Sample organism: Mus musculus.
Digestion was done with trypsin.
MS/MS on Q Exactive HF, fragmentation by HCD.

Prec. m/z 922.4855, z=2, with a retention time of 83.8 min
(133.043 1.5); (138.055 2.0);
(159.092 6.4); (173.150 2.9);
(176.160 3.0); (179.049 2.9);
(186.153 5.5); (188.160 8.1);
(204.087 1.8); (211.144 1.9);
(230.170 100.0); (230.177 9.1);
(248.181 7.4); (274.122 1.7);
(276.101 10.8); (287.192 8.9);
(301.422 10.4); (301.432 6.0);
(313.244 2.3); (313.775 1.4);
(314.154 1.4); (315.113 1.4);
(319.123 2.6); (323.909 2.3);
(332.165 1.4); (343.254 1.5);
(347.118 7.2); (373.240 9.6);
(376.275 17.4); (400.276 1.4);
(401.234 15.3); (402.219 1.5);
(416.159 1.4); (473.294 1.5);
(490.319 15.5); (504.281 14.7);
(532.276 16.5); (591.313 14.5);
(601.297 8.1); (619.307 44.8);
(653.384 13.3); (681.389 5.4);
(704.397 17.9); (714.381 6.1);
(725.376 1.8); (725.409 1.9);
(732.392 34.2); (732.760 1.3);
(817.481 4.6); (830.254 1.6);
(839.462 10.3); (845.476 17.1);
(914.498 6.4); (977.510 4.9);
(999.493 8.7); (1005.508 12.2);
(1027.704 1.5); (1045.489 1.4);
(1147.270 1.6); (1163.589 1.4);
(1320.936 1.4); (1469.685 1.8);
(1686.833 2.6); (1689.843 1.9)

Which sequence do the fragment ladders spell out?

The precursor at m/z 922.4855 with charge 2+ has a neutral mass of 1842.956 Da.

y ladder from the C-terminus, baseline water + proton = 19.018:
y1 376.275: +357.257 = K(+229.16)
y2 490.319: +114.044 = N
y3 653.384: +163.065 = Y
y4 839.462: +186.078 = W
y5 999.493: +160.031 = C(+57.02)
Taking the last y ion from MH+ leaves 844.47 = an unresolved gap

Stepping through the b ions from the N-terminus, beginning from a proton (1.007):
b1 287.192: +286.185 = G with the terminal +229.16
b2 401.234: +114.042 = N
b3 532.276: +131.042 = M
b4 619.307: +87.031 = S
b5 732.392: +113.085 = L/I
b6 845.476: +113.084 = L/I
b7 1005.508: +160.032 = C(+57.02)

Match = [TMT6plex]-GNMSLIC[Carbamidomethyl]WYNK[TMT6plex], mass (calc.) = 1842.953 Da. The mass differences alone cannot distinguish L from I.

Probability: 0.99
Identified fragments: Imm-C(cam) = 133.043, Imm-W = 159.092, cleaved tag = 230.170, internal IC[Carbamidomethyl] = 274.122, b1 = 287.192, internal MSL-H2O = 314.154, internal C[Carbamidomethyl]W-CO = 319.123, internal MSL = 332.165, internal C[Carbamidomethyl]W = 347.118, a2 = 373.240, y1 = 376.275, b2 = 401.234, y2-NH3 = 473.294, y2 = 490.319, a3 = 504.281, b3 = 532.276, a4 = 591.313, b4-H2O = 601.297, b4 = 619.307, y3 = 653.384, a5 = 704.397, b5-H2O = 714.381, b5 = 732.392, a6 = 817.481, y4 = 839.462, b6 = 845.476, a7 = 977.510, y5 = 999.493, b7 = 1005.508